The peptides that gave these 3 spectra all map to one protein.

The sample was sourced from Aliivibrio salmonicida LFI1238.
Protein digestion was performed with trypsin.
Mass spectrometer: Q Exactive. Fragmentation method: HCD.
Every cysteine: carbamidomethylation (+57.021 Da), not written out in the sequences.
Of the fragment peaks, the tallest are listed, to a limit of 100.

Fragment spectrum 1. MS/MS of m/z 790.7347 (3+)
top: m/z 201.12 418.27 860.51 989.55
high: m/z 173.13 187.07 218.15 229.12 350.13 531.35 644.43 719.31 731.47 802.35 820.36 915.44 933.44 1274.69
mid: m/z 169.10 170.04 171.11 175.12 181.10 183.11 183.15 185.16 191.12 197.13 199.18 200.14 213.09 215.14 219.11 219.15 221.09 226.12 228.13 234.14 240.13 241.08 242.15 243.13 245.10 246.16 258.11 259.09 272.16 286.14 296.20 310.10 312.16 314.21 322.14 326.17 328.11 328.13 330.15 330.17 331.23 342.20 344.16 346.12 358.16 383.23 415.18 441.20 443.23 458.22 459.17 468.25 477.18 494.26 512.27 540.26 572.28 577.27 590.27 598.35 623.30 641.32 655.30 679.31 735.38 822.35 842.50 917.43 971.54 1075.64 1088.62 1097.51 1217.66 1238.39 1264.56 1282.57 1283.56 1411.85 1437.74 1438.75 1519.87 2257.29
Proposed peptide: M[+15.9949]PTMIETLYGEVEESILSIAK, fairly confident, 95%
Marked peaks:
ion	m/z
y2	218.15
y3	331.23
y4	418.27
y5	531.35
y6	644.43
y7	731.47
y8	860.51
y9	989.55
y10	1088.62
y11	1217.66
y12	1274.69
y13	1437.74
b2	245.10
b4	477.18
b5	590.27
b6	719.31
b7	820.36
b8	933.44
b11	1282.57
y2-H2O	200.14
y2-NH3	201.12
y3-NH3	314.21
y8-H2O	842.50
y9-H2O	971.54
b2-CH4SO	181.10
b3-H2O	328.13
b4-H2O	459.17
b7-H2O	802.35
b8-H2O	915.44
b11-H2O	1264.56
internal GE	187.07
internal TL-H2O	197.13
internal TL	215.14
internal YG	221.09
internal EV	229.12
internal EE-H2O	241.08
internal IE	243.13
internal EE	259.09
internal SIA	272.16
internal GEV	286.14
internal ESI-H2O	312.16
internal EES-H2O	328.11
internal PTM	330.15
internal ESI	330.17
internal EES	346.12
internal YGE	350.13
internal EVE	358.16
internal GEVE	415.18
internal PTMI	443.23
internal PTMIE	572.28
b11 13C	1283.56
y13 13C	1438.75

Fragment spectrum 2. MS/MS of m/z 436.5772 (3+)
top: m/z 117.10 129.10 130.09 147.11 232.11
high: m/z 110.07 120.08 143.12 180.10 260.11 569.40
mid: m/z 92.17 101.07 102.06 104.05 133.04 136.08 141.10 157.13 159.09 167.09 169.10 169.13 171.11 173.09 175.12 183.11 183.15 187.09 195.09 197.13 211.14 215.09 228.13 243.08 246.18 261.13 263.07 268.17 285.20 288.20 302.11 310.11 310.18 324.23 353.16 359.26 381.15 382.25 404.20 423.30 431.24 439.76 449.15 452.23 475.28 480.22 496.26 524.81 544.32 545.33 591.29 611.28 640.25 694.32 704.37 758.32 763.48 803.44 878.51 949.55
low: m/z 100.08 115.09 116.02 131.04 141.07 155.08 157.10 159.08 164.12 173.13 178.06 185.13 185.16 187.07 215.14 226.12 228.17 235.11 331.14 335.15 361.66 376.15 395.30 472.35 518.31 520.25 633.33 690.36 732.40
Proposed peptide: VCVADGHPLLVK, confident, 99%
Marked peaks:
ion	m/z
y1	147.11
y2	246.18
y3	359.26
y4	472.35
y5	569.40
y5²⁺	285.20
y7	763.48
y7²⁺	382.25
y8	878.51
y8²⁺	439.76
y9	949.55
y9²⁺	475.28
y10²⁺	524.81
b2	260.11
y1-H2O	129.10
y1-NH3	130.09
y2-H2O	228.17
a2	232.11
internal DGH	310.11
internal PLL	324.23
internal CVA	331.14
internal ADGH	381.15
internal PLLV	423.30
immonium H	110.07
immonium C(cam)	133.04

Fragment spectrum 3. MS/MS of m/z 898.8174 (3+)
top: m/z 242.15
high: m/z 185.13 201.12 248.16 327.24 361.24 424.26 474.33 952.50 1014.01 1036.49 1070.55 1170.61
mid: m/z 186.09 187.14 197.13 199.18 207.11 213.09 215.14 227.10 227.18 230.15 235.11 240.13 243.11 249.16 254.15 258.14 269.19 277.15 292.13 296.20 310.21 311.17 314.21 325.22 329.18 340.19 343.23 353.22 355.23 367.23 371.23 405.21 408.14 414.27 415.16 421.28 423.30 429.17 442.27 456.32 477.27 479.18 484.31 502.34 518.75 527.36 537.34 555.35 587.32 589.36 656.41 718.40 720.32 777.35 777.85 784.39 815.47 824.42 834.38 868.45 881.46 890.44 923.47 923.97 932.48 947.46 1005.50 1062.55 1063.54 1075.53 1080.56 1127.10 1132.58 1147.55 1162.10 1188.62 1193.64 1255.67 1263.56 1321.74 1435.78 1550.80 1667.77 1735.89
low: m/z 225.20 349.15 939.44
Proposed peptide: ALGISLIYQGQDNKLQAYEDILTK, confident, 99%
Marked peaks:
ion	m/z
y2	248.16
y3	361.24
y4	474.33
y5	589.36
y6	718.40
y7	881.46
y8	952.50
y9	1080.56
y10	1193.64
y11	1321.74
y12	1435.78
y13	1550.80
y15	1735.89
y15²⁺	868.45
y16²⁺	932.48
y17²⁺	1014.01
y18²⁺	1070.55
y19²⁺	1127.10
y20²⁺	1170.61
y22²⁺	1255.67
b2	185.13
b3	242.15
b4	355.23
b5	442.27
b6	555.35
y2-H2O	230.15
y3-H2O	343.23
y4-H2O	456.32
y9-H2O	1062.55
y9-NH3	1063.54
y16-H2O²⁺	923.47
y16-NH3²⁺	923.97
y17-NH3²⁺	1005.50
y20-NH3²⁺	1162.10
b5-H2O	424.26
b6-H2O	537.34
a4	327.24
a5	414.27
a6	527.36
internal QG	186.09
internal LT-CO	187.14
internal LT-H2O	197.13
internal LI-CO	199.18
internal IS	201.12
internal AY-CO	207.11
internal LT	215.14
internal LI	227.18
internal AY	235.11
internal GIS-H2O	240.13
internal IY-CO	249.16
internal GIS	258.14
internal IY	277.15
internal YQ	292.13
internal ISL-H2O	296.20
internal ISL	314.21
internal YQG	349.15
internal LGIS	371.23
internal IYQ	405.21
internal YED	408.14
internal GQDN	415.16
internal QGQD	429.17
internal SLIY	477.27
internal AYED	479.18

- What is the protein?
  3-deoxy-D-manno-octulosonate 8-phosphate phosphatase KdsC (kdsC, B6EMA6).

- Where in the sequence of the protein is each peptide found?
  MPTMIETLYGEVEESILSIAK (1-21), ALGISLIYQGQDNKLQAYEDILTK (86-109), VCVADGHPLLVK (137-148).

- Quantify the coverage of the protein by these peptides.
  They account for 57 of the protein's 185 residues (31%).